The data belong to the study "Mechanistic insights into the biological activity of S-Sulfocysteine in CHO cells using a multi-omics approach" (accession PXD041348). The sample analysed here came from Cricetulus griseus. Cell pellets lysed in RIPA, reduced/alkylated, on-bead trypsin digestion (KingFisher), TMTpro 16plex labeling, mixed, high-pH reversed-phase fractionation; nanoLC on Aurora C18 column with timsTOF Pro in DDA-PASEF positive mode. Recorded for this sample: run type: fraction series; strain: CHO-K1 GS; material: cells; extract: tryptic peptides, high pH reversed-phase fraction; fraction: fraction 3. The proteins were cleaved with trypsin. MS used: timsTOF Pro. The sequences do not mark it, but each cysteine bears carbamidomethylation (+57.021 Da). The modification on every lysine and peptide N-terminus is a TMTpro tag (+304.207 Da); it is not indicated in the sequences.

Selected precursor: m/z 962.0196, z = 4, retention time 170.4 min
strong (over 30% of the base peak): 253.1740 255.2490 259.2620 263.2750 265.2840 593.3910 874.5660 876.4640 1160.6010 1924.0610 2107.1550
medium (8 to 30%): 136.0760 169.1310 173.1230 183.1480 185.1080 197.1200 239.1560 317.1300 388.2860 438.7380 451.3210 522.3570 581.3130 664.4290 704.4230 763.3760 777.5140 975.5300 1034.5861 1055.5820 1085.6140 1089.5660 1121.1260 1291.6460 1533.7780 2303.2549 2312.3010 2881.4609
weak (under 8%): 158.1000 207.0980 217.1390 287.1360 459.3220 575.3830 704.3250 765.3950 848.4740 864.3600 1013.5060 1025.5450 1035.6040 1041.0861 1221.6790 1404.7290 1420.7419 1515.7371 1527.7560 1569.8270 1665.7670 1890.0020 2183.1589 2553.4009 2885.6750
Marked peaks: {"y1": 451.3210, "y2": 522.3570, "y3": 593.3910, "y4": 664.4290, "y5": 777.5140, "y6": 874.5660, "y7": 1034.5861, "y14²⁺": 1085.6140, "y15²⁺": 1121.1260, "y16": 2312.3010, "b4": 763.3760, "b5": 876.4640, "b6": 975.5300, "b7": 1089.5660, "b8": 1160.6010, "b9": 1291.6460, "b10": 1404.7290, "b11": 1533.7780, "y3-H2O": 575.3830, "int PVYTQD": 704.3250, "int EAAK": 704.4230, "Y immonium": 136.0760}
Top candidate: EAEEIVNAMIEAAKPVYTQDCPLAAAK
Match confidence: 0.99
Theoretical neutral mass: 3844.0572 Da
Precursor mass error: -2.1 ppm
Source protein: Alanine--tRNA ligase (Aars1, G3IG23)